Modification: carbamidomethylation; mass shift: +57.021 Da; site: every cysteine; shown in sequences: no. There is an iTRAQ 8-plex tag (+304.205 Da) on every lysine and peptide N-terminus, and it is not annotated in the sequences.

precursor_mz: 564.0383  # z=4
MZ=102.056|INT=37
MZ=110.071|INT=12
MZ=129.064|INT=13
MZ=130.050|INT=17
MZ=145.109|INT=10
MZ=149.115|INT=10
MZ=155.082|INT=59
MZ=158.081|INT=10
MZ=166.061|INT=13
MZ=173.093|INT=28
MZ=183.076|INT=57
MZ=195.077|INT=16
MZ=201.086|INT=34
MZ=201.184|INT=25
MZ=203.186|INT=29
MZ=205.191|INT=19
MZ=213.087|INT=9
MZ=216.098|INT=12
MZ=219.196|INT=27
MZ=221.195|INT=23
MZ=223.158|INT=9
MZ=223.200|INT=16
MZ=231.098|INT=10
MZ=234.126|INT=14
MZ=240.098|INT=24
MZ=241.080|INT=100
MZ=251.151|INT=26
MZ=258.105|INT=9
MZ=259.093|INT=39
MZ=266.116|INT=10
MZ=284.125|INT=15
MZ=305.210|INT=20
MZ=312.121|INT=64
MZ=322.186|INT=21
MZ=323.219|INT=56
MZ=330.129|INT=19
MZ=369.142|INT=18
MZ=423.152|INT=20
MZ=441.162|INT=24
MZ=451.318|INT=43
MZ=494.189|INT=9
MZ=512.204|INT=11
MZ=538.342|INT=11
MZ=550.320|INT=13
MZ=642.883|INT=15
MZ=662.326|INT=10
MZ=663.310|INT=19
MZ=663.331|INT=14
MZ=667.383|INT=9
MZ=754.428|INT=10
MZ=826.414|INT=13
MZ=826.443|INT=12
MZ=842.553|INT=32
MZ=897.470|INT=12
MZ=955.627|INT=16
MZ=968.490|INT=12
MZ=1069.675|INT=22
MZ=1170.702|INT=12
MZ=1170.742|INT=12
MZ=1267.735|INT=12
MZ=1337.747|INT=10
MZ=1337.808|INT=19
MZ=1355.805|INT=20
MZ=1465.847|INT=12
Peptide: GTSFEAAATSGGSASSEK, fairly high, 90%
Calculated monoisotopic mass: 2252.1382 Da
Mass error: -6.2 ppm
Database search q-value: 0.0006
Source protein: Electron transfer flavoprotein subunit alpha, mitochondrial (ETFA, A0ABI7Y222)
Organism: Felis catus
Measured neutral mass: 2252.124 Da
Order not fixed by the main ion series: G1-S3, F4-E5, A8-A14, S16-E17
Ions assigned: y1 451.318, y3 667.383, y4 754.428, b3 550.320, b5 826.414, b6 897.470, b7 968.490, imm. E 102.056, cleaved tag 305.210

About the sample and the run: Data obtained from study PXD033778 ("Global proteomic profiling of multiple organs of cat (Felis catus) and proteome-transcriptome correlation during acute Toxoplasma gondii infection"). The sample material stems from Felis catus. Sample conditions: time: 7 days post-infection. The digesting enzyme was trypsin. The mass spectrometer was TripleTOF 5600.